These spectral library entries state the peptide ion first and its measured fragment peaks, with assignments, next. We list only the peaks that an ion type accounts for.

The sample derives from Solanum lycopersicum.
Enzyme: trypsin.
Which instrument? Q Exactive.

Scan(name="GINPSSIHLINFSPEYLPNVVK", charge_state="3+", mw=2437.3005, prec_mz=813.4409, m_z=np.array([110.071, 120.081, 129.102, 130.087, 136.076, 143.118, 147.113, 171.113, 246.183, 267.148, 285.156, 311.171, 364.237, 390.167, 410.241, 503.251, 522.267, 529.800, 539.318, 556.346, 635.350, 669.428, 714.350, 832.496, 919.501, 961.533, 976.525, 1032.594, 1058.590, 1077.585, 1145.619, 1146.625, 1293.689, 1362.717, 1380.742, 1406.730, 1519.822]), relInt=np.array([4, 54, 7, 3, 12, 100, 13, 38, 6, 4, 26, 29, 4, 19, 15, 13, 13, 27, 4, 97, 22, 21, 4, 35, 7, 19, 6, 6, 83, 15, 13, 17, 11, 5, 5, 14, 12]), ion=["H immonium", "F immonium", "y1-H2O", "y1-NH3", "Y immonium", "a2", "y1", "b2", "y2", "b3-H2O", "b3", "int PNV", "int IHL", "int PEY", "int PNVV", "int PEYL", "int PSSIH", "y9 2+", "y5-NH3", "y5", "int PSSIHL", "y6", "int PEYLPN", "y7", "b9", "y8", "y17-H2O 2+", "b10", "y9", "y19 2+", "y10", "b11", "b12", "b13-H2O", "b13", "y12", "y13"])
ID confidence: very high, 99%